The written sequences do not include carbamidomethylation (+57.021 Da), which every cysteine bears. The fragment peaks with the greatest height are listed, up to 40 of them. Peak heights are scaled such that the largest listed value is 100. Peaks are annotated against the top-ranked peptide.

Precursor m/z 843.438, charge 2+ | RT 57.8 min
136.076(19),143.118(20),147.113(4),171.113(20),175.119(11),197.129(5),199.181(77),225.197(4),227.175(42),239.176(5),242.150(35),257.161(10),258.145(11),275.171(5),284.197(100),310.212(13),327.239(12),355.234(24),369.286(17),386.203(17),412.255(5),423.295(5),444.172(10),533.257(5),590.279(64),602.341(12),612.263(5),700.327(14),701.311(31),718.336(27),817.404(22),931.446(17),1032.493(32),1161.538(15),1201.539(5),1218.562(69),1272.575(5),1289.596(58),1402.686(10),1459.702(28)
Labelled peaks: none
Sequence: no reliable match
Observed mass: 1684.861 Da

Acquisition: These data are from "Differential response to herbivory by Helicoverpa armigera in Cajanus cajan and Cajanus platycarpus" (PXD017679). Derived from Cajanus cajan. Proteins were subjected to digestion with trypsin. These spectra were measured on Q Exactive HF.